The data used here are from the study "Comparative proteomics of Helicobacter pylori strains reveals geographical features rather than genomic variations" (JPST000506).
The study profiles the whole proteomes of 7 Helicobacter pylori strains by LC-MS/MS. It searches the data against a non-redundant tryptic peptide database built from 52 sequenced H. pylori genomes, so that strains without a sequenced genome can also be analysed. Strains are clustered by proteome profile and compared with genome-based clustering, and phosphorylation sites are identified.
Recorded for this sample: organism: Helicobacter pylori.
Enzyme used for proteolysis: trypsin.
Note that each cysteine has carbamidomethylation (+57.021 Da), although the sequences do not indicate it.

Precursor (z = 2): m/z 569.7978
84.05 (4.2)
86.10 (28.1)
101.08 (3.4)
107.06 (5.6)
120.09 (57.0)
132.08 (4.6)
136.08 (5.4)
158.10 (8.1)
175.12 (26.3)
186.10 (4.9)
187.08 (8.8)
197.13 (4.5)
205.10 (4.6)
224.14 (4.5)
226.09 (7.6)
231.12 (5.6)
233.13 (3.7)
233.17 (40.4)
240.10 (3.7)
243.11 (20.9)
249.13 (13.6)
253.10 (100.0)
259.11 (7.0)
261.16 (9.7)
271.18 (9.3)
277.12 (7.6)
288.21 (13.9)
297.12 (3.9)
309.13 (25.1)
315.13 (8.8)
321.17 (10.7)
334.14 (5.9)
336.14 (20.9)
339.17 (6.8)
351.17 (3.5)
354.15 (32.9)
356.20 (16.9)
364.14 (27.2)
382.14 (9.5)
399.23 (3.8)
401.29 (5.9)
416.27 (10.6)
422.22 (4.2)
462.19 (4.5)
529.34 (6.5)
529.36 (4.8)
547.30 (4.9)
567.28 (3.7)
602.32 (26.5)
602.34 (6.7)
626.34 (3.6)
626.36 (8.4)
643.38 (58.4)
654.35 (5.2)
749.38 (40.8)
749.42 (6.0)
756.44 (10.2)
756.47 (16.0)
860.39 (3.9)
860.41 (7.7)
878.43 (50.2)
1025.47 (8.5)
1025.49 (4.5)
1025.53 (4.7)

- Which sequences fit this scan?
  {"LFEFGEQLR": 0.99}

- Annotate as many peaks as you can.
  175.12 y1; 233.17 a2; 261.16 b2; 271.18 y2-NH3; 288.21 y2; 297.12 int GEQ-H2O; 315.13 int GEQ; 334.14 int EFG; 399.23 y3-NH3; 416.27 y3; 462.19 int FGEQ; 602.32 y5; 749.38 y6; 860.41 y7-H2O; 878.43 y7; 1025.49 y8

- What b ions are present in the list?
  b2.